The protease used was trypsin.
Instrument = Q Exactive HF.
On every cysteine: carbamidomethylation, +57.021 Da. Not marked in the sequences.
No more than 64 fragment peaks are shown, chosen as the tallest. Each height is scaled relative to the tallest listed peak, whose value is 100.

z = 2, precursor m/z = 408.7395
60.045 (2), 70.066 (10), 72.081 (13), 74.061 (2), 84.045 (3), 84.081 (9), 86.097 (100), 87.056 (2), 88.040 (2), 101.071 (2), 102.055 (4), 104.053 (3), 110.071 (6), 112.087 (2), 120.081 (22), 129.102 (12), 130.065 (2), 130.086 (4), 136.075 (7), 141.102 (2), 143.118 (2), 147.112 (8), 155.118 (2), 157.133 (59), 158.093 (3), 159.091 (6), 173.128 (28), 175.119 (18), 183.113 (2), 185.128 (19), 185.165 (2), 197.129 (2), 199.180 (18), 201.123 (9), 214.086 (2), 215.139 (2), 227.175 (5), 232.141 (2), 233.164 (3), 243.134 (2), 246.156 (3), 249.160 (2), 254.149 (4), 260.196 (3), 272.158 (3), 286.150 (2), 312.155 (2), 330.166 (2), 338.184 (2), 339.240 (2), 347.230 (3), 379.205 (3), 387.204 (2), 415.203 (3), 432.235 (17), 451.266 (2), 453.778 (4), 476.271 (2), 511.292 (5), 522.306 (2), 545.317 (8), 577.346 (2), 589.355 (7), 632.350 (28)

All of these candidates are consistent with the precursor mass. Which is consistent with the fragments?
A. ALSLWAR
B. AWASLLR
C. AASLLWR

ALSLWAR, listed as A.

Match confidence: secure, 98%
Peak annotations: imm. S at 60.045, imm. L/I at 86.097, imm. R-17 at 112.087, a_2 at 157.133, y_1-17 at 158.093, imm. W at 159.091, int. LS-28 at 173.128, y_1 at 175.119, int. LS-18 at 183.113, b_2 at 185.128, int. LS at 201.123, y_2 at 246.156, b_3-18 at 254.149, b_3 at 272.158, int. SLW at 387.204, y_3 at 432.235, y_4 at 545.317, y_5 at 632.350